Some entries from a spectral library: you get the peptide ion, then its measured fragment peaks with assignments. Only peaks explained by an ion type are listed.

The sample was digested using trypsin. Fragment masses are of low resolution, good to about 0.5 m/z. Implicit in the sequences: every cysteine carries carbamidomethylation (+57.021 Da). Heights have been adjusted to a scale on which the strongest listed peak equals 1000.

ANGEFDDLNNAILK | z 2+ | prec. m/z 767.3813
260.15=148 [y2] 355.17=104 [b4-NH3] 373.27=226 [y3] 444.36=131 [y4] 502.29=89 [b5-NH3] 558.39=214 [y5] 617.26=99 [b6-NH3] 672.41=752 [y6] 673.53=256 [y6 M+1] 785.55=345 [y7]
786.49=166 [y7 M+1] 844.30=122 [b8-H2O] 900.56=663 [y8] 901.56=276 [y8 M+1] 1015.58=917 [y9] 1016.59=366 [y9 M+1] 1162.70=1000 [y10] 1163.67=448 [y10 M+1] 1274.64=150 [b12] 1291.83=134 [y11]
1348.77=136 [y12] 1370.70=91 [b13-NH3] 1387.73=112 [b13]
Conf.: very high

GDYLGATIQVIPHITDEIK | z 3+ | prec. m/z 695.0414
336.10=75 [b3] 533.51=143 [y9^2] 577.38=40 [b6] 638.13=101 [y11-H2O^2 or y17^3] 703.59=73 [y12^2] 754.31=163 [y13^2] 789.77=158 [y14^2] 791.25=53 [b8] 818.24=1000 [y15^2] 855.53=44 [y7]
874.77=168 [y16^2] 935.59=177 [y8-NH3] 952.58=84 [y8]
Conf.: very high

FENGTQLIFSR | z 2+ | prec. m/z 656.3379
249.08=177 [a2] 262.12=145 [y2] 277.09=239 [b2] 409.24=938 [y3] 518.37=110 [y9^2] 522.36=642 [y4] 549.35=87 [b5] 677.42=107 [b6] 763.51=515 [y6] 885.57=188 [b8-H2O]
903.49=317 [b8] 1035.62=1000 [y9] 1050.56=121 [b9]
Conf.: very high

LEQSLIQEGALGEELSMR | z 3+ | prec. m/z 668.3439
306.05=94 [y2] 393.20=329 [y3] 467.89=172 [y8^2] 500.00=80 [b9^2] 506.33=180 [y4] 526.45=81 [b10-H2O^2] 535.46=150 [b10^2] 553.37=79 [b5-H2O] 571.23=208 [b5] 596.57=87 [y11^2]
620.36=99 [b12^2] 635.34=227 [y5] 636.40=79 [y5 M+1] 684.43=281 [b6] 685.41=71 [b6 M+1] 717.01=182 [y13^2] 749.33=111 [b14^2] 764.35=260 [y6] 795.42=112 [b7-NH3] 803.38=117 [y7-H2O]
806.20=276 [b15^2] 821.41=1000 [y7] 822.42=147 [y7 M+1] 840.46=70 [b16-H2O^2] 849.62=216 [b16^2] 934.54=77 [y8] 941.57=71 [b8] 998.66=72 [b9] 1069.59=367 [b10] 1070.54=113 [b10 M+1]
Conf.: very high

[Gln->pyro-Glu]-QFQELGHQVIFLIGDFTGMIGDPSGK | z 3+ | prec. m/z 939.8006
388.19=464 [y4] 503.27=470 [y5] 525.87=108 [b9^2] 560.26=458 [y6] 582.41=217 [b10^2] 655.78=431 [b11^2] 673.48=219 [y7] 712.57=331 [b12^2] 769.18=413 [b13^2] 804.43=233 [y8]
855.13=121 [b15^2] 861.45=651 [y9] 862.47=182 [y9 M+1] 962.46=204 [y10] 979.24=367 [b17^2] 1007.52=249 [b18^2] 1050.71=256 [b9] 1064.12=113 [b19-H2O^2] 1073.36=452 [b19^2] 1109.55=115 [y11]
1129.87=1000 [b20^2] 1158.39=824 [b21^2] 1163.75=602 [b10] 1164.66=297 [b10 M+1] 1215.82=165 [b22^2] 1224.66=143 [y12] 1281.75=186 [y13] 1282.88=102 [y13 M+1] 1310.84=434 [b11] 1311.76=150 [b11 M+1]
1423.92=421 [b12] 1425.06=194 [b12 M+1] 1537.03=796 [b13] 1537.91=459 [b13 M+1]
Conf.: very high

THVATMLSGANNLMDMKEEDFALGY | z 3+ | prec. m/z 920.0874
655.79=80 [b13^2] 721.36=31 [b14^2] 754.45=44 [b7] 778.91=83 [b15^2] 841.51=27 [b8] 844.37=35 [b16^2] 859.94=113 [b24^3] 959.65=22 [y17^2] 969.57=22 [b10] 1037.51=87 [b19^2]
1083.52=49 [b11] 1095.26=232 [b20^2] 1168.86=229 [b21^2] 1197.35=1000 [b12] 1198.21=69 [b12 M+1] 1289.12=100 [b24^2]
Conf.: very high